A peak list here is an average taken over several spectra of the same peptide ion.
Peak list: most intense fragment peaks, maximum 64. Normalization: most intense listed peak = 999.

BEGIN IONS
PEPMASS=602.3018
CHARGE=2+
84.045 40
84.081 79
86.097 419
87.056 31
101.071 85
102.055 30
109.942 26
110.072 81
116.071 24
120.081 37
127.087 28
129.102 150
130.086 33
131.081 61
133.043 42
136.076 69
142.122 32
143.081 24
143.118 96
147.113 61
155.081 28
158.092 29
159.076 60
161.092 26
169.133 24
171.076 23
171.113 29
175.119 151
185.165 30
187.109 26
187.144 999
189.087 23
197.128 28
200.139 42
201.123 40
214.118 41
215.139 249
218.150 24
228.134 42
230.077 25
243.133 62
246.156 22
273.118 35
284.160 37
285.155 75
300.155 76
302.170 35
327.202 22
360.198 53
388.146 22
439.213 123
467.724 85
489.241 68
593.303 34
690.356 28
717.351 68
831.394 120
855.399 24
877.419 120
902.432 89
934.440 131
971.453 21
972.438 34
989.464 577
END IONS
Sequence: TISANDLENAR
ID confidence: secure, 99%
Mods: none
Molecular formula: C48H82N16O20
Explained intensity: 64%
Protein match: UPF0194 membrane protein YbhG (ybhG, P75777)
Residues: 142-152
Matched peaks: 175.119 is y1+, 246.156 is y2+, 360.198 is y3+, 489.241 is y4+, 717.351 is y6+, 831.394 is y7+, 902.432 is y8+, 989.464 is y9+, 215.139 is b2+, 302.170 is b3+, 158.092 is y1-NH3+, 971.453 is y9-H2O+, 972.438 is y9-NH3+, 197.128 is b2-H2O+, 284.160 is b3-H2O+, 187.144 is a2+, 131.081 is internal-SA-CO, 159.076 is internal-SA, 201.123 is internal-IS, 230.077 is internal-ND, 243.133 is internal-LE, 273.118 is internal-SAN, 388.146 is internal-SAND, 84.045 is imm. E-H2O, 86.097 is imm. L/I, 87.056 is imm. N, 102.055 is imm. E

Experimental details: Sample: Escherichia coli. The data were collected using HCD fragmentation.